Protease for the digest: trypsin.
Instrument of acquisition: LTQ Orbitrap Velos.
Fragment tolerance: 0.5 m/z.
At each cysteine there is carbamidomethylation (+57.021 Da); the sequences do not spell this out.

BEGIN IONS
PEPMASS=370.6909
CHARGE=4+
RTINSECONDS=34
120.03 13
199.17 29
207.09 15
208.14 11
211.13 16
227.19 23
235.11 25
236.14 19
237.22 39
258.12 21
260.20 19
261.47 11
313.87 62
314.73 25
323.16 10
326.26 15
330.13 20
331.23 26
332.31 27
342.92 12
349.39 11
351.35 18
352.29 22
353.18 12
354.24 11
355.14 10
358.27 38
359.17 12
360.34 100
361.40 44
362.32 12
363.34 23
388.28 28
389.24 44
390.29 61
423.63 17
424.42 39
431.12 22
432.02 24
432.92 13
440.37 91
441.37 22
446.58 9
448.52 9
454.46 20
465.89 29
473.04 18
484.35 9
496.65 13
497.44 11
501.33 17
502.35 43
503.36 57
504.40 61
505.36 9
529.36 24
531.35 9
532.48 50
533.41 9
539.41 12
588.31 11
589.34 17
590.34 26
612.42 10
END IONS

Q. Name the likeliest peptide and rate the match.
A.
1. HGHAFNDLDLGKR (confidence 99%)

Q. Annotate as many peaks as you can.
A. 120.03: immonium F | 237.22: y4²⁺ | 351.35: y6²⁺ | 360.34: y3 | 390.29: b7²⁺ | 465.89: y8²⁺ | 504.40: b9²⁺ | 539.41: y9²⁺ | 588.31: y5 | 589.34: b11²⁺

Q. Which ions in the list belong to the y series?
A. y3, y4, y5, y6, y8 and y9.

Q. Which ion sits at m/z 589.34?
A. Ion b11²⁺ is the peak at m/z 589.34: the first 11 residues (HGHAFNDLDLG), charge 2+.

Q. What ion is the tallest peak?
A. m/z 360.34 = y3; the last 3 residues (GKR), charge 1+.

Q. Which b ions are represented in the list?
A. b7, b9 and b11.